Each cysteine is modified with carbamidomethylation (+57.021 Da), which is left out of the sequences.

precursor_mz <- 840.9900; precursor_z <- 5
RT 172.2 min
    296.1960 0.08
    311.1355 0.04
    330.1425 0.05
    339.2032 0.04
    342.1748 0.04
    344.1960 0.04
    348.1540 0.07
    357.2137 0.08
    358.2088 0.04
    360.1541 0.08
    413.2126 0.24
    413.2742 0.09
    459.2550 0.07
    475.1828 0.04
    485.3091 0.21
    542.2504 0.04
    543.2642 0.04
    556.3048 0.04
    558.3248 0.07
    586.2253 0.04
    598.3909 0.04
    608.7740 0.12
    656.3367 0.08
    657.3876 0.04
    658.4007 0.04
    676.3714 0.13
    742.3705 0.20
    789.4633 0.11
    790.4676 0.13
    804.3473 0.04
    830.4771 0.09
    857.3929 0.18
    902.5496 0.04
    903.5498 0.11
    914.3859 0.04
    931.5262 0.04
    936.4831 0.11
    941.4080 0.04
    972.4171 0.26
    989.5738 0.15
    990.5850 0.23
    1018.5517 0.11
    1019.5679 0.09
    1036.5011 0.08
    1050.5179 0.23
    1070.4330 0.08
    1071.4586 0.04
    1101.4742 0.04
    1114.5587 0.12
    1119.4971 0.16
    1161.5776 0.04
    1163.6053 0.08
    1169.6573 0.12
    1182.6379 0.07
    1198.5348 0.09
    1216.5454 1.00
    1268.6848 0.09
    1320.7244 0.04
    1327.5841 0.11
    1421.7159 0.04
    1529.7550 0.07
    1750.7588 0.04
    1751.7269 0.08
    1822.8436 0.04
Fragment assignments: 413.2126 -> y3 +HEK | 542.2504 -> y4 +E | 742.3705 -> y6 +SL | 857.3929 -> y7 +D | 972.4171 -> y8 +D | 1119.4971 -> y9 +F | 1216.5454 -> y10 +P | 608.7740 -> y10 2+ | 1822.8436 -> y30 2+ | 357.2137 -> b4 | 556.3048 -> b6 +QA | 1101.4742 -> y9-H2O | 1198.5348 -> y10-H2O | 1327.5841 -> y11-NH3 | 339.2032 -> b4-H2O | 342.1748 -> AAQA internal | 360.1541 -> PFD internal | 475.1828 -> PFDD internal
Rank 1: LTAAQALTHPFFEPFRDPEEETEAQQPFDDSLEHEK selected as M+1
Est. probability: 40%
Not ruled out: LTAAQALTHPFFEPFRDPEEETEAQQ[Deamidated]PFDDSLEHEK (25%); LTAAQALTHPFFEPFRDPEEETEAQ[Deamidated]QPFDDSLEHEK (20%); anything else (15%)
Likely also present: RYTIAALLSPYSYSTTAVVTNPK [z=3] - 358.2088 -> y3 | 459.2550 -> y4 | 558.3248 -> y5 | 657.3876 -> y6 | 676.3714 -> b6 | 789.4633 -> b7 | 989.5738 -> b9

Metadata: Source organism: Homo sapiens. Sample conditions: material: colon mucosa biopsy (sigmoid); clinical group: healthy control; method: nanoLC C18, Q Exactive Plus, positive DDA, label-free. Digestion protease: trypsin. Peptides were fragmented with HCD.